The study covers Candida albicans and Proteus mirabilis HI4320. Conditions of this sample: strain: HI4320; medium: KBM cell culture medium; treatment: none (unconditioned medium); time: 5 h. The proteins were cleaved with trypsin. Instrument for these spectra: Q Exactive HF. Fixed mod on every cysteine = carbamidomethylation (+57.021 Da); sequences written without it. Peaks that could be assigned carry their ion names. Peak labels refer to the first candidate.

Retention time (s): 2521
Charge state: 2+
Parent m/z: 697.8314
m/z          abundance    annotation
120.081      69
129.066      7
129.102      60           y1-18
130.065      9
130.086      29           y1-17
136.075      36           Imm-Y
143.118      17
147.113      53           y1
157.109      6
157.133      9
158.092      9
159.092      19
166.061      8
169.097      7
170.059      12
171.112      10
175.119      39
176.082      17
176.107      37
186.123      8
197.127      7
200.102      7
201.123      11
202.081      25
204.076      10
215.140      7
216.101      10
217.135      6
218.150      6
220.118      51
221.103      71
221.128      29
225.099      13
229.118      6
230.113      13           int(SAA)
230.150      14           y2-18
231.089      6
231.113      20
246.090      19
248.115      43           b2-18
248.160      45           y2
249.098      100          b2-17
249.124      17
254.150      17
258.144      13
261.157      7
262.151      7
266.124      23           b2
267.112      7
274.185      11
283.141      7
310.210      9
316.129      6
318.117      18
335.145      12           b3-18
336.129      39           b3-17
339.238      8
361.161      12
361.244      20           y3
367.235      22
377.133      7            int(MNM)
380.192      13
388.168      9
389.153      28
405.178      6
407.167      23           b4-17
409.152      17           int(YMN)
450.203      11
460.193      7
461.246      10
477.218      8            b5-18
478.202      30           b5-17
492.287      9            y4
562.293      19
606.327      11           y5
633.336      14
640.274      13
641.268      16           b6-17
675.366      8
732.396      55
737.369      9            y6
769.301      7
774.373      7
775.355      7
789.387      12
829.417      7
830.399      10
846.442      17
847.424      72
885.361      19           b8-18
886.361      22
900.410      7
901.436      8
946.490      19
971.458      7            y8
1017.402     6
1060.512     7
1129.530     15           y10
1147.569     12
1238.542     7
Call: QHSAAYMNMLTK
Confidence: near certain
Modified residues: none | Elemental formula: C59H95N17O18S2 | Monoisotopic mass: 1393.6482 Da | Matched intensity: 36% | Backbone bonds with an ion: 8 of 11 | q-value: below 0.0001 | From protein: Inositol-1-monophosphatase (suhB, B4EZV1) | Protein positions: 163-174 | Organism: Proteus mirabilis